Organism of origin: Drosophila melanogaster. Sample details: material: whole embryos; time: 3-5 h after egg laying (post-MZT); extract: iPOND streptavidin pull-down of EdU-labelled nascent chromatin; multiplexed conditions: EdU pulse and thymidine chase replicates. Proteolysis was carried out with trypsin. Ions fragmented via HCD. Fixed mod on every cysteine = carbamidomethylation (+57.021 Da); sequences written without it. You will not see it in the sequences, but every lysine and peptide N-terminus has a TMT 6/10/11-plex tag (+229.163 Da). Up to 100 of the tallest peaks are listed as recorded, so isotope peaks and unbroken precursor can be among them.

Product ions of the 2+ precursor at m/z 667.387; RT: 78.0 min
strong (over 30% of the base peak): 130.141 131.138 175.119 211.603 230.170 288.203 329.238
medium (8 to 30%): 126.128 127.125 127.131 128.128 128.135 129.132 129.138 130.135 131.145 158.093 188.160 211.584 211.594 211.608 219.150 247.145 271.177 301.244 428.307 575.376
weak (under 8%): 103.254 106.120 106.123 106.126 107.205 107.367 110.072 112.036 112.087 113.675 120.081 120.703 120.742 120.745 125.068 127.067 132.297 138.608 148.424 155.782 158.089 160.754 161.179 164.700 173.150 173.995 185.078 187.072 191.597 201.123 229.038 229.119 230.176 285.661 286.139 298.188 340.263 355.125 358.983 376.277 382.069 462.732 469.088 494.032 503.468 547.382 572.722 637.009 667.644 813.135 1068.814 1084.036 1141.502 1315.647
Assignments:
175.119 → y1 +R
288.203 → y2 +I
329.238 → b1 +V
428.307 → b2 +V
575.376 → b3 +F
158.093 → y1-NH3
271.177 → y2-NH3
301.244 → a1
547.382 → a3
286.139 → int. VGE
112.087 → immonium R-NH3
120.081 → immonium F
230.170 → cleaved tag
126.128 → reporter ion
127.125 → reporter ion
127.131 → reporter ion
128.128 → reporter ion
128.135 → reporter ion
129.132 → reporter ion
129.138 → reporter ion
130.135 → reporter ion
130.141 → reporter ion
131.138 → reporter ion
131.145 → reporter ion
Interpretation: VVFVGEADIR
Probability correct: 0.95
Other possibilities: none close
Backbone bonds with an ion: 5 of 9